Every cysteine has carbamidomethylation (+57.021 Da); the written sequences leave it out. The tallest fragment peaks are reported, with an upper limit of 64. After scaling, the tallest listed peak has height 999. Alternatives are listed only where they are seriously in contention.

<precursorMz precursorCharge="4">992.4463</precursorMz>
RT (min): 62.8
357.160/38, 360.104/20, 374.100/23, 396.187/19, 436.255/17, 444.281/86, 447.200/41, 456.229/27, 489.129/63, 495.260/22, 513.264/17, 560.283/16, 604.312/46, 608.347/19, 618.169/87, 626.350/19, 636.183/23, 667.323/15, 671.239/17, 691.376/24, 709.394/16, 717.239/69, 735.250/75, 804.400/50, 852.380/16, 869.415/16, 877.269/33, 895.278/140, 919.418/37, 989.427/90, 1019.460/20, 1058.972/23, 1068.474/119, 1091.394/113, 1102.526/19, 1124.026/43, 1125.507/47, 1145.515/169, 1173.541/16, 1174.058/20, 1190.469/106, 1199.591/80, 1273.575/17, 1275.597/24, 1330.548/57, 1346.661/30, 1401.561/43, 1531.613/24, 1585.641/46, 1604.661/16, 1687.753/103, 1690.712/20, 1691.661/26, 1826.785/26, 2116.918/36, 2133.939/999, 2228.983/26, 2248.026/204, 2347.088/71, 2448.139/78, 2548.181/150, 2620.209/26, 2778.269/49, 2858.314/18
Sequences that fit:
- EM(ox)DDEVCPVVGTATTVLPPDHPSTEGAPEDAECPVTK (strong, 90%)
Chemical formula: C165H260N42O65S3 | Calculated monoisotopic mass: 3965.7493 Da | Precursor mass error: +1.7 ppm | Intensity explained: 66% | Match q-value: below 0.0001 | From protein: Uncharacterized protein (SMACR_03617, A0A8S8ZZ68) | Residues: 87-123 | Precursor neutral mass: 3965.756 Da
Fragment annotation:
357.160/38 "internal-VCP", 360.104/20 "internal-DDE", 374.100/23 "b3-H2O", 396.187/19 "unknown", 436.255/17 "unknown", 444.281/86 "y4", 447.200/41 "internal-PPDH", 456.229/27 "internal-VCPV", 489.129/63 "b4-H2O", 495.260/22 "unknown", 513.264/17 "unknown", 560.283/16 "unknown", 604.312/46 "y5", 608.347/19 "unknown", 618.169/87 "b5-H2O", 626.350/19 "unknown", 636.183/23 "b5", 667.323/15 "unknown", 671.239/17 "unknown", 691.376/24 "unknown", 709.394/16 "unknown", 717.239/69 "b6-H2O", 735.250/75 "b6", 804.400/50 "y7", 852.380/16 "unknown", 869.415/16 "unknown", 877.269/33 "b7-H2O", 895.278/140 "b7", 919.418/37 "y8", 989.427/90 "unknown", 1019.460/20 "unknown", 1058.972/23 "y20-NH3(2+)", 1068.474/119 "unknown", 1091.394/113 "b9", 1102.526/19 "unknown", 1124.026/43 "y21(2+)", 1125.507/47 "unknown", 1145.515/169 "y10", 1173.541/16 "y22(2+)", 1174.058/20 "unknown", 1190.469/106 "b10", 1199.591/80 "unknown", 1273.575/17 "y12", 1275.597/24 "unknown", 1330.548/57 "unknown", 1346.661/30 "unknown", 1401.561/43 "b13-H2O", 1531.613/24 "unknown", 1585.641/46 "unknown", 1604.661/16 "unknown", 1687.753/103 "y16", 1690.712/20 "unknown", 1691.661/26 "unknown", 1826.785/26 "unknown", 2116.918/36 "y20-NH3", 2133.939/999 "y20", 2228.983/26 "unknown", 2248.026/204 "unknown", 2347.088/71 "unknown", 2448.139/78 "unknown", 2548.181/150 "y24", 2620.209/26 "unknown", 2778.269/49 "unknown", 2858.314/18 "unknown"

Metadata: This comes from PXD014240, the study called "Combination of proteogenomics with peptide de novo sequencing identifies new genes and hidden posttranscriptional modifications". The sample was prepared from Sordaria macrospora. Experimental condition: strain: R19027 (wild type); genotype: wild type; genome: PRJNA391581; material: mycelium; time: 7 days; medium: BMM liquid medium; method: trypsin digestion, pH 8. Protease: trypsin.